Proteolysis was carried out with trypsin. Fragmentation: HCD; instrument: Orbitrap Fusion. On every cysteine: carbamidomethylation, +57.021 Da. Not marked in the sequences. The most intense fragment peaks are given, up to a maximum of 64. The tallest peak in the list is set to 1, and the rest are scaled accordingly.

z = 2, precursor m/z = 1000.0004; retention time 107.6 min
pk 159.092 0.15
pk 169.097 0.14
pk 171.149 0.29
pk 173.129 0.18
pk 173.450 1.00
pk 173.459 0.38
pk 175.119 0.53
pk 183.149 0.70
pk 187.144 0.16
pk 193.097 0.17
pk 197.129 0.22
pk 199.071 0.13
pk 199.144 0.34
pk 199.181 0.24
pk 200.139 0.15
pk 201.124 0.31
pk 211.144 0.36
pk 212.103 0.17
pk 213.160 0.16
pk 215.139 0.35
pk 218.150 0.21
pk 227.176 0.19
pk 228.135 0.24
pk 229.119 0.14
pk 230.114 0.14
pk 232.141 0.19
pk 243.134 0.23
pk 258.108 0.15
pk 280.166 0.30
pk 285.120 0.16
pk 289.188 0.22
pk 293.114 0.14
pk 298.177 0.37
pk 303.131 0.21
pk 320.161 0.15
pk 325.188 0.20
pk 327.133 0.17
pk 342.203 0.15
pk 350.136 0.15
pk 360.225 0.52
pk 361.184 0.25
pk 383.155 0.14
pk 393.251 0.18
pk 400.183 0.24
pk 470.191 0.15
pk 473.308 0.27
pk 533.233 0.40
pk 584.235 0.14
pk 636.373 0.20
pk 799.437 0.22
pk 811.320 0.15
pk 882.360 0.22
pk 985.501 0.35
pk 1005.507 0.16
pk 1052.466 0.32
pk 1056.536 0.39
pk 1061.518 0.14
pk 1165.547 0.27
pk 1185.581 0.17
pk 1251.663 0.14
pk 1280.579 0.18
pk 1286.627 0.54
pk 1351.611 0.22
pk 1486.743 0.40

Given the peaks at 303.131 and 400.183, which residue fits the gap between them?
A difference of 97.052 is observed; it matches proline (P), residue mass 97.053.

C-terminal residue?
It is lysine (K).

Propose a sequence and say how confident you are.
STNPISLTEAGEYYIAAAK
Estimated confidence: high

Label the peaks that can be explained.
y2: 218.150
y3: 289.188
y4: 360.225
y5: 473.308
y6: 636.373
y7: 799.437
y9: 985.501
y10: 1056.536
y11: 1185.581
y12: 1286.627
y14: 1486.743
b3: 303.131
b4: 400.183
y2-H2O: 200.139
y2-NH3: 201.124
b3-H2O: 285.120
b4-NH3: 383.155
internal EAG: 258.108
internal PIS-H2O: 280.166
internal PIS: 298.177
internal NPI: 325.188
internal GEY: 350.136
Probable co-eluting peptide: VVVGYEADLGLAYDGDADR (2+, m/z 999.48): y1 175.119, b2 199.144, y3 361.184, y5 533.233, y7 811.320, y8 882.360, y10 1052.466, y11 1165.547, y12 1280.579, y13 1351.611